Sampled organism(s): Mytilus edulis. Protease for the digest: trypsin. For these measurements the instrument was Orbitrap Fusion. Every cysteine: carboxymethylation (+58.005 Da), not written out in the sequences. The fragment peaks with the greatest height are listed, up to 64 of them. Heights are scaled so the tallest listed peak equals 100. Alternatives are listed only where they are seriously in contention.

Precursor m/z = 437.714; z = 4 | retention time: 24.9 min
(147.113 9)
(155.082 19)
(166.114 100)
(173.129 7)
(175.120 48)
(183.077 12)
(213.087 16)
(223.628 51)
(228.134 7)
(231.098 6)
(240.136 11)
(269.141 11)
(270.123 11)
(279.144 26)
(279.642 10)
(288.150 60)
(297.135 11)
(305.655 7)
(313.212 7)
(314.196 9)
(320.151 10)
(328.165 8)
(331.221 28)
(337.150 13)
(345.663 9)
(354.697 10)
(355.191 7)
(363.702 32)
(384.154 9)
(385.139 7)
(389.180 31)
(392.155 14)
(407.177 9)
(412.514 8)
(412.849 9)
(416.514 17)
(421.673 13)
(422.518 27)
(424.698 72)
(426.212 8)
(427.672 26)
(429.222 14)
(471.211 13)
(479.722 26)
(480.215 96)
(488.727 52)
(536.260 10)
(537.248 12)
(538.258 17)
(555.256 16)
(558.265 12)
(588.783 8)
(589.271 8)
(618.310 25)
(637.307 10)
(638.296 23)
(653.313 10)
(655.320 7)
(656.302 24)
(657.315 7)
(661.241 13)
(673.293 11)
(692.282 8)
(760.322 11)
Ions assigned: {"166.11": "y2++", "175.12": "y1+", "213.09": "int(ET-H2O)", "223.63": "y3++", "228.13": "int(VQ)", "231.10": "int(ET)", "279.14": "y4-H2O++", "288.15": "y4++", "297.14": "b2-H2O+", "313.21": "y2-H2O+", "314.20": "y2-NH3+", "328.17": "b5-H2O++", "331.22": "y2+", "337.15": "y5-NH3++", "345.66": "y5++", "389.18": "y6++", "424.70": "y7++", "426.21": "b3-NH3+", "429.22": "y3-NH3+", "479.72": "y8-H2O++", "480.22": "y8-NH3++", "488.73": "y8++", "538.26": "y9++", "555.26": "b4-NH3+", "558.27": "y4-NH3+", "588.78": "y10++", "653.31": "y11++", "655.32": "b5-H2O+", "656.30": "b5-NH3+", "673.29": "y5-NH3+", "760.32": "y6-NH3+"}
Peptide call: QWKETVQASDEDRR, very strong
Mods: none
Cleavages seen: 11 of 13
Source protein: Paramyosin (MEDL_24660, A0A8S3RM96)
Measured neutral mass: 1746.827 Da
Order not shown by the fragments: Q1-K3